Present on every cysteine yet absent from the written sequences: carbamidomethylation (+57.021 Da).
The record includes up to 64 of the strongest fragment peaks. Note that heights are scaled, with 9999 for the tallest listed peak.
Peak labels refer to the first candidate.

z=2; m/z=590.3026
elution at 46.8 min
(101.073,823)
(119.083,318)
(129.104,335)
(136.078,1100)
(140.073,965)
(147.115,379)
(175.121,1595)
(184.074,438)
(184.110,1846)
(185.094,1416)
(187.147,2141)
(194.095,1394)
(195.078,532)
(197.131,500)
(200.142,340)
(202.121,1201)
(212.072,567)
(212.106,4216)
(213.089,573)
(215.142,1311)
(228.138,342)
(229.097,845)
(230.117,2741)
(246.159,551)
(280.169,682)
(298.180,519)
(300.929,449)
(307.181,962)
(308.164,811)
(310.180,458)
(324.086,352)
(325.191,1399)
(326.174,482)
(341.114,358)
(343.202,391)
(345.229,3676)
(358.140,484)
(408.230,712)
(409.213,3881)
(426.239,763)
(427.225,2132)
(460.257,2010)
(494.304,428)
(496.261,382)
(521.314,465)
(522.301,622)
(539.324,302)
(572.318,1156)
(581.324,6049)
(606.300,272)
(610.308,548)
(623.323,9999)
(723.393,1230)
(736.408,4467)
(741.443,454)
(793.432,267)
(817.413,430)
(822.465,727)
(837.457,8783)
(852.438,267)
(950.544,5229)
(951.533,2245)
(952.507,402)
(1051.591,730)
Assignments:
| m/z | ion |
|---|---|
| 147.115 | y1 +K |
| 310.180 | y2 +Y |
| 496.261 | y3 +W |
| 610.308 | y4 +N |
| 723.393 | y5 +L |
| 822.465 | y6 +V |
| 229.097 | b2 +NN |
| 358.140 | b3 +E |
| 129.104 | y1-H2O |
| 212.072 | b2-NH3 |
| 341.114 | b3-NH3 |
| 136.078 | Imm-Y |
Assignment: NNEVLNWYK
How sure: 90%
Formula: C54H78N14O16
Calculated monoisotopic mass: 1178.5720 Da
Error: +15.8 ppm
Bond coverage: 7 of 8
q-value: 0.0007
Species: Carnobacterium divergens
Observed mass: 1178.591 Da
Order taken from the database: none

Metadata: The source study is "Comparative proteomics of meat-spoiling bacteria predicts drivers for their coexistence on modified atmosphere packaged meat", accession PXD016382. Recorded for this sample: material: bacterial cells; medium: meat simulation medium; time: exponential growth phase. Enzyme: trypsin. Tandem mass spectra were obtained on Q Exactive HF-X by means of HCD fragmentation.